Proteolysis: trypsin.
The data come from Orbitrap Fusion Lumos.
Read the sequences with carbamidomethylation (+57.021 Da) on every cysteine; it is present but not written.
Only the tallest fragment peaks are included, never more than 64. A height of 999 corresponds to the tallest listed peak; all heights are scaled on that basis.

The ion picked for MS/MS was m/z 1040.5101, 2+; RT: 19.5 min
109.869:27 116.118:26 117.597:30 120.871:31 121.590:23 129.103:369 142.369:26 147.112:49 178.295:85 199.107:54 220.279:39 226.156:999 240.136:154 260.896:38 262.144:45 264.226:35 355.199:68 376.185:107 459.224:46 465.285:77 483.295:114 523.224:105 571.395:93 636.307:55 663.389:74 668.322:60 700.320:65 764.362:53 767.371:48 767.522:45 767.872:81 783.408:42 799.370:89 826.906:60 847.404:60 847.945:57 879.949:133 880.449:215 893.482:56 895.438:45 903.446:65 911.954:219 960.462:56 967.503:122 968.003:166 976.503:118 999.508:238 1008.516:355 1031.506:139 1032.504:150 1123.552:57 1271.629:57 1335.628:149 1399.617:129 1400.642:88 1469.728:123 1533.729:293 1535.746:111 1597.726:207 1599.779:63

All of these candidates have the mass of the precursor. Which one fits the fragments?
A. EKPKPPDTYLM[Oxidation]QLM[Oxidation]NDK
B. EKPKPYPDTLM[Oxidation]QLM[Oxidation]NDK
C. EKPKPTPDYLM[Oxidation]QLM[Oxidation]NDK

Select C (EKPKPTPDYLM[Oxidation]QLM[Oxidation]NDK).

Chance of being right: 99%
Identified fragments: 129.103: y1-18, 147.112: y1, 240.136: b2-18, 262.144: y2, 355.199: b3, 376.185: y3, 459.224: y4-64, 465.285: b4-18, 483.295: b4, 523.224: y4, 636.307: y5, 663.389: b6-18, 668.322: y11-64^2+, 700.320: y11^2+, 764.362: y6, 767.371: y13-64^2+, 767.872: y13-64^2+ iso1, 799.370: y13^2+, 847.404: y7-64, 879.949: y15-64^2+, 880.449: y15-64^2+ iso1, 893.482: b8, 903.446: y15-17^2+, 911.954: y15^2+, 1008.516: precursor-64^2+, 1031.506: precursor-18^2+, 1123.552: y9-64, 1335.628: y11-64, 1399.617: y11, 1533.729: y13-64, 1597.726: y13